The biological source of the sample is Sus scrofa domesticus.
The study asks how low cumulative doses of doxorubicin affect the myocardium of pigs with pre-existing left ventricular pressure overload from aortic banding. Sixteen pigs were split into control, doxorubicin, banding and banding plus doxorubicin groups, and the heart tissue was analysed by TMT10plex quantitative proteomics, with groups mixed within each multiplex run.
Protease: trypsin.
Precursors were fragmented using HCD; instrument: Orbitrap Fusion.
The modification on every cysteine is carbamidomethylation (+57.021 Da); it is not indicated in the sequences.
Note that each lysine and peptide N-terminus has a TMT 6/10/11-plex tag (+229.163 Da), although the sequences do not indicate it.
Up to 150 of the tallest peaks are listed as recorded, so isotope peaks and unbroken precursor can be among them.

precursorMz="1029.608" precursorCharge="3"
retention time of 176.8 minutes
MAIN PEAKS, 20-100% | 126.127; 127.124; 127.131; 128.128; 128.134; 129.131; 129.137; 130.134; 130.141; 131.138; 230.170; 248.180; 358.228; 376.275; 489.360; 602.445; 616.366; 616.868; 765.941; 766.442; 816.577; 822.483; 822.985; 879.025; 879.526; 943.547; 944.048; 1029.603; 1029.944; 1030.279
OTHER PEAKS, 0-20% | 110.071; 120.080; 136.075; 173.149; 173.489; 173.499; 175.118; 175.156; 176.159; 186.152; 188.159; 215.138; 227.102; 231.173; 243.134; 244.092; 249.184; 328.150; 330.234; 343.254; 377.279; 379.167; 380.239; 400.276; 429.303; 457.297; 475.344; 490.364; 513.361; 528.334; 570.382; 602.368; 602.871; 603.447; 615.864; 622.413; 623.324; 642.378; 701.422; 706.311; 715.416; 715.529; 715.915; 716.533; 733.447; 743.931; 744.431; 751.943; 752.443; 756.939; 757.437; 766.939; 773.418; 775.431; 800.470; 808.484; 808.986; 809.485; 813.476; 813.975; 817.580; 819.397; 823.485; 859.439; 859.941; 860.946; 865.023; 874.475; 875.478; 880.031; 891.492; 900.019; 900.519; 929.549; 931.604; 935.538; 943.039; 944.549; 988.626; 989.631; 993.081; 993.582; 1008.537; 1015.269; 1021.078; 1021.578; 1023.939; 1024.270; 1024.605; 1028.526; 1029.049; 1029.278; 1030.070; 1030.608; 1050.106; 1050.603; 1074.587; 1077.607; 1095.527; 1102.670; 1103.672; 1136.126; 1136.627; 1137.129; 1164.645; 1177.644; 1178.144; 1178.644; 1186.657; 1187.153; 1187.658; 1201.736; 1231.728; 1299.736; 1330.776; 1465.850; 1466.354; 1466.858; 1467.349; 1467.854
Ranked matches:
1. QVANMTKPTTIIEVNGDTIIIK (confident)
PTMs: only the fixed ones
Chemical formula: C129[13C]12H243N30[15N]3O40S
Theoretical neutral mass: 3085.8029 Da
Explained intensity: 78%
Cleavages seen: 20 of 21
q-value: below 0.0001
From protein: Fatty acid-binding protein, heart (FABP3, O02772)
Protein positions: 32-53
Measured neutral mass: 3085.802 Da
Stretches of unproven order: P8-T9
Fragment annotation: [(376.275, "y1"), (489.360, "y2"), (602.445, "y3"), (715.529, "y4"), (816.577, "y5"), (931.604, "y6"), (988.626, "y7"), (1102.670, "y8"), (1201.736, "y9"), (1330.776, "y10"), (358.228, "b1"), (457.297, "b2"), (528.334, "b3"), (642.378, "b4"), (773.418, "b5"), (874.475, "b6"), (1231.728, "b7"), (616.366, "b7^2"), (715.416, "b9^2"), (765.941, "b10^2"), (822.483, "b11^2"), (879.025, "b12^2"), (943.547, "b13^2"), (993.081, "b14^2"), (1050.106, "b15^2"), (1136.126, "b17^2"), (1186.657, "b18^2"), (1299.736, "b20^2"), (400.276, "y5-17^2"), (756.939, "b10-18^2"), (813.476, "b11-18^2"), (1177.644, "b18-18^2"), (330.234, "a1"), (429.303, "a2"), (1023.939, "p-17^3"), (1029.603, "p^3"), (215.138, "int TI"), (243.134, "int IE"), (230.170, "tag ion"), (126.127, "reporter"), (127.124, "reporter"), (127.131, "reporter"), (128.128, "reporter"), (128.134, "reporter"), (129.131, "reporter"), (129.137, "reporter"), (130.134, "reporter"), (130.141, "reporter"), (131.138, "reporter"), (231.173, "tag ion M+1"), (377.279, "y1 M+1"), (490.364, "y2 M+1"), (603.447, "y3 M+1"), (616.868, "b7^2 M+1"), (715.915, "b9^2 M+1"), (716.533, "y4 M+1"), (757.437, "b10-18^2 M+1"), (766.442, "b10^2 M+1"), (766.939, "b10^2 M+2"), (813.975, "b11-18^2 M+1"), (817.580, "y5 M+1"), (822.985, "b11^2 M+1"), (823.485, "b11^2 M+2"), (875.478, "b6 M+1"), (879.526, "b12^2 M+1"), (880.031, "b12^2 M+2"), (944.048, "b13^2 M+1"), (944.549, "b13^2 M+2"), (989.631, "y7 M+1"), (993.582, "b14^2 M+1"), (1024.270, "p-17^3 M+1"), (1024.605, "p-17^3 M+2"), (1029.944, "p^3 M+1"), (1030.279, "p^3 M+2"), (1030.608, "p^3 M+3"), (1050.603, "b15^2 M+1"), (1103.672, "y8 M+1"), (1136.627, "b17^2 M+1"), (1137.129, "b17^2 M+2"), (1178.144, "b18-18^2 M+1"), (1178.644, "b18-18^2 M+2"), (1187.153, "b18^2 M+1"), (1187.658, "b18^2 M+2")]